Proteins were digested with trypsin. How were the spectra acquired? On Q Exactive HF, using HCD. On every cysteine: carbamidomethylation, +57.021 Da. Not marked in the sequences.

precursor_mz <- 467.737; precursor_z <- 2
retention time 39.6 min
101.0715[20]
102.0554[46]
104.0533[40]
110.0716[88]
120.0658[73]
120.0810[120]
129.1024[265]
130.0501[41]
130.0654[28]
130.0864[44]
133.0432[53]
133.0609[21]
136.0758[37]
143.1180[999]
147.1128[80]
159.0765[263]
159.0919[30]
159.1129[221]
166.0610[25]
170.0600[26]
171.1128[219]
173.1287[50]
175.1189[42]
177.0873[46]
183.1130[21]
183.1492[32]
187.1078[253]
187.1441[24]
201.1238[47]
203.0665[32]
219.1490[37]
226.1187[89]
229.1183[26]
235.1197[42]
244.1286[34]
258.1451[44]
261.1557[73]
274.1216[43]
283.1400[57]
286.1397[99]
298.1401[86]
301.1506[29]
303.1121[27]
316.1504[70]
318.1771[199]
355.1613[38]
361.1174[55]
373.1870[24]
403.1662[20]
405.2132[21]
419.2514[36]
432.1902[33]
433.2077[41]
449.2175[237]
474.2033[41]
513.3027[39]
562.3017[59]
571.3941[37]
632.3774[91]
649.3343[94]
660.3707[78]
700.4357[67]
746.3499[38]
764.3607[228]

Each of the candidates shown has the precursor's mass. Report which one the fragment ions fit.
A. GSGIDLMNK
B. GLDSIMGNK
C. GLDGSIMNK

Result: B, GLDSIMGNK. A count of matched b and y ions gives 2 for A, 9 for B and 6 for C.

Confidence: confident, 99%
Explained peaks:
- 104.0533: imm M
- 129.1024: y1-H2O
- 130.0864: y1-NH3
- 143.1180: a2
- 147.1128: y1
- 171.1128: b2
- 173.1287: SI-CO internal
- 183.1130: SI-H2O internal
- 201.1238: SI internal
- 203.0665: DS internal
- 229.1183: LD internal
- 244.1286: y2-NH3
- 258.1451: a3
- 261.1557: y2
- 286.1397: b3
- 298.1401: LDS-H2O internal
- 301.1506: y3-NH3
- 303.1121: MGN internal
- 316.1504: LDS internal
- 318.1771: y3
- 355.1613: b4-H2O
- 432.1902: y4-NH3
- 449.2175: y4
- 562.3017: y5
- 649.3343: y6
- 746.3499: y7-H2O
- 764.3607: y7